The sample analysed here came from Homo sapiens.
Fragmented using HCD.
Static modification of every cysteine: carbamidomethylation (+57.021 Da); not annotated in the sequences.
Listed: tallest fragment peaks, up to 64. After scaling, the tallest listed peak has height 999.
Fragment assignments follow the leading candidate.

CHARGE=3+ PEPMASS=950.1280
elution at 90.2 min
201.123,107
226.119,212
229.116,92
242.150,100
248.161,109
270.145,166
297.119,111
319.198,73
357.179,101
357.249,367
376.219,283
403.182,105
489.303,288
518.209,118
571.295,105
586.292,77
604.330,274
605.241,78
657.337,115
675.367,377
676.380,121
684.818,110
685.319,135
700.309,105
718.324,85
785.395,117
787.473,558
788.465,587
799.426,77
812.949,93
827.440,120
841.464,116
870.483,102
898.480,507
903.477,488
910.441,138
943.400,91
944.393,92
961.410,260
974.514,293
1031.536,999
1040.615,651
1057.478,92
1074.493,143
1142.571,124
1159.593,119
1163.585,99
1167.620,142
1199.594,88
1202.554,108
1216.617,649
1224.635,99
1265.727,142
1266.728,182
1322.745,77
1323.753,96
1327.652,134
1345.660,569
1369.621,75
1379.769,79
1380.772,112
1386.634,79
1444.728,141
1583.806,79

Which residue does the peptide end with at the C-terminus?
Lysine (K)

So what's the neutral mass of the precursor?
2847.362 Da [(m/z − 1.00728) × 3].

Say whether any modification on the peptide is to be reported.
Yes, this peptide has deamidation on N4.

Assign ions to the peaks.
internal SL at 201.123, internal LN[Deamidated] at 229.116, internal LQ at 242.150, y2 at 248.161, b3-18 at 270.145, y3 at 319.198, internal LNE at 357.179, y4 at 376.219, b4 at 403.182, y5 at 489.303, b5 at 518.209, y12-18^2+ at 571.295, y6 at 604.330, b6 at 605.241, y7 at 675.367, b7-18 at 700.309, b7 at 718.324, y9 at 903.477, b9-18 at 943.400, b9-17 at 944.393, b9 at 961.410, y10 at 974.514, y11 at 1031.536, b10-17 at 1057.478, b10 at 1074.493, y12-17 at 1142.571, y12 at 1159.593, y13-17 at 1199.594, b11 at 1202.554, y13 at 1216.617, y14-18 at 1327.652, y14 at 1345.660, b13-18 at 1386.634, y15 at 1444.728

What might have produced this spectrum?
SSLN[Deamidated]DSLNELQTTVEGQGADLADLGATK - confident, 99%